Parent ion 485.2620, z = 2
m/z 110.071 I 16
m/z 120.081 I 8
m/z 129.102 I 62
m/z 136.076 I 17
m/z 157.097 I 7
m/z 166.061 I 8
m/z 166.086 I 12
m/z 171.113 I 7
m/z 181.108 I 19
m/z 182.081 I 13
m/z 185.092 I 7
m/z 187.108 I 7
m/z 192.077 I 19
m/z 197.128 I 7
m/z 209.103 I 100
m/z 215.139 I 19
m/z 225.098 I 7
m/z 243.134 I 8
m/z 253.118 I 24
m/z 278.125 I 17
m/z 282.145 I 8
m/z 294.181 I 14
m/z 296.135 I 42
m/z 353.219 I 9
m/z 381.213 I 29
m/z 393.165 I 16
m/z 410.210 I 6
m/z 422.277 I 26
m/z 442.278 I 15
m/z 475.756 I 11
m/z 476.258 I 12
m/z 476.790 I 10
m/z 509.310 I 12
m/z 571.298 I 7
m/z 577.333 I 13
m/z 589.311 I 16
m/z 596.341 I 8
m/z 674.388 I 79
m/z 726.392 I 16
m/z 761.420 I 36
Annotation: y_1 at 166.086, y_2 at 253.118, y_3 at 381.213, y_5 at 577.333, y_6 at 674.388, y_7 at 761.420, b_2 at 209.103, b_3 at 296.135, b_6 at 589.311, b_3-H2O at 278.125, b_6-H2O at 571.298, a_2 at 181.108, parent-H2O 2+ at 476.258, internal SP-CO at 157.097, internal SP at 185.092, internal PV at 197.128, internal HS at 225.098, internal SPP at 282.145, internal PPV at 294.181, internal PPVK at 422.277, internal PPVKS at 509.310, Imm-H at 110.071, Imm-F at 120.081
Suggested sequence: AHSPPVKSF
How sure: very high, 99%
Molecular formula: C45H68N12O12 | Precursor mass error: +1.5 ppm | Matched intensity: 67% | Bond coverage: 6 of 8 | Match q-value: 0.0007 | Protein: Protein phosphatase 1 regulatory subunit 3C (PPP1R3C, Q9UQK1) | Taxon: Homo sapiens

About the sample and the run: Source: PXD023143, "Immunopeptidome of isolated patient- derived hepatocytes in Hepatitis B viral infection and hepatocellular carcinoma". The sample analysed here came from Homo sapiens. Was there a digestion step? No, the peptides were measured without protease treatment. Acquired on Orbitrap Fusion Lumos with HCD.